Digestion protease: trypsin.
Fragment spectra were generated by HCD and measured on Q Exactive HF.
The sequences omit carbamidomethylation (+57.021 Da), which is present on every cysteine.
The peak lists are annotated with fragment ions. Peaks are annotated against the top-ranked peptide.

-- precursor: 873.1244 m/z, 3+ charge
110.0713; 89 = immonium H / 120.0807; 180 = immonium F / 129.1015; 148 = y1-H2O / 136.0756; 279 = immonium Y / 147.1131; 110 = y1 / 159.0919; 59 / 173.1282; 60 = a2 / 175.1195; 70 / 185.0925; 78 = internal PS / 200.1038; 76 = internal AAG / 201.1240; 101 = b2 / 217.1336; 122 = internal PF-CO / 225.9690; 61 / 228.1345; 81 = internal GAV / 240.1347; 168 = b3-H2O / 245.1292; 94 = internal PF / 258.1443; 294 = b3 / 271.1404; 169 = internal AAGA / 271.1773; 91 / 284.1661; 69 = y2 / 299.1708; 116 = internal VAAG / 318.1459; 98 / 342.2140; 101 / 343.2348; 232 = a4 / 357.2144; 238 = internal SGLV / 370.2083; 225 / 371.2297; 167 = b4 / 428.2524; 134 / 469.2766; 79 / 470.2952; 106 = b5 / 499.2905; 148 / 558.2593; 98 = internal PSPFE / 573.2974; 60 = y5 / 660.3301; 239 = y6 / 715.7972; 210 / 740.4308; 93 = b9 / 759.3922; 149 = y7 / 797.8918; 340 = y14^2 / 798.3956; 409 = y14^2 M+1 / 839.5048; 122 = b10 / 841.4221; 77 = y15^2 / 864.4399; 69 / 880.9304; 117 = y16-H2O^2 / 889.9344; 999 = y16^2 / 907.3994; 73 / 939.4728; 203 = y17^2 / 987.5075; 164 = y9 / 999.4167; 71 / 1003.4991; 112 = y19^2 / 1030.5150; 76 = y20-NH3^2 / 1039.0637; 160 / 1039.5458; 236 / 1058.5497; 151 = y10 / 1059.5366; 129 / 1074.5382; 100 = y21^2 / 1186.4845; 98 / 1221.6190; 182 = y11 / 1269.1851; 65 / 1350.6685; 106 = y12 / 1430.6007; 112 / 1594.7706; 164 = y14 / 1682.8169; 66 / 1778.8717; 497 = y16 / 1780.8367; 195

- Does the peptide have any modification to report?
  None.

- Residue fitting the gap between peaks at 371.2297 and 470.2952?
  The observed gap, 99.0655, agrees with the residue mass of valine (V), 99.0684.

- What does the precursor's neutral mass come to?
  The calculation (m/z − 1.00728) × 3 returns 2616.351 Da.

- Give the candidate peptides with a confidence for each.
  ISGLVAAGAVPSPFEYADLVSSTTHK
Probability correct: 0.99
Alternatives: nothing close

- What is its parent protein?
  Serine hydroxymethyltransferase (F2P81_012274, A0A6A4SH83), residues 705 to 730; number of other genes with the same peptide: 2.

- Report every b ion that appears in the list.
  b2, b3, b4, b5, b9 and b10.